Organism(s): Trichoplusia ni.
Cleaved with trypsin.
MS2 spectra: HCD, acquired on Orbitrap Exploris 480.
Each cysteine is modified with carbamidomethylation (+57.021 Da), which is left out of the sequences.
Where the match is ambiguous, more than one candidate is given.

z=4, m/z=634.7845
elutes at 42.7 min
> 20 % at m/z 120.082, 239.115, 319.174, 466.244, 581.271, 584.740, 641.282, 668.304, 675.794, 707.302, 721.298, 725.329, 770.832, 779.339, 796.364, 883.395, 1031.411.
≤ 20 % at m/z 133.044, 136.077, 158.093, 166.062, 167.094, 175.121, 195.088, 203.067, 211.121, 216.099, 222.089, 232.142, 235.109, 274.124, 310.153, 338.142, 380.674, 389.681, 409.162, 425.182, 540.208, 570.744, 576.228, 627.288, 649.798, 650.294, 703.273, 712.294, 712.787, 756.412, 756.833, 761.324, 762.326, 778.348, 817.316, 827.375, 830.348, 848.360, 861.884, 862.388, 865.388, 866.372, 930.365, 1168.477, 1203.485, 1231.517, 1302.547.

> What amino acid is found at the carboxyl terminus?
Arginine, R.

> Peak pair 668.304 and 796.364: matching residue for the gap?
For a gap of 128.060, the match is glutamine (Q), with residue mass 128.059.

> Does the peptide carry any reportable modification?
None.

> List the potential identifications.
THADDYNVDHICVLSQSDFSGR 99%

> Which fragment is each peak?
ion	m/z
y6+	668.304
b12++	721.298
y4+	466.244
b2+	239.115
y5+	581.271
y8+	883.395
b10++	584.740
y3+	319.174
b13++	770.832
b11++	641.282
F immonium	120.082
y7-NH3+	779.339
y7+	796.364
b9+	1031.411
int. SQ	216.099
b3+	310.153
b5+	540.208
b14++	827.375
Y immonium	136.077
b7+	817.316
C(cam) immonium	133.044
y8-H2O+	865.388
y8-NH3+	866.372
b15-H2O++ M+1	862.388
b6+	703.273
y1+	175.121
y6-H2O+	650.294
y2+	232.142
a2+	211.121
b10+	1168.477
b12-NH3++	712.787
b4+	425.182
y7-H2O++	389.681
y7-H2O+	778.348
b13-NH3++	762.326
b12-H2O++	712.294
int. FS	235.109
b15-H2O++	861.884
int. IC	274.124
int. SD	203.067
y1-NH3+	158.093
b7++	409.162
b10-NH3++	576.228

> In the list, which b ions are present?
b2, b3, b4, b5, b6, b7, b9, b10, b11, b12, b13 and b14.

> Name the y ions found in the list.
y1, y2, y3, y4, y5, y6, y7 and y8.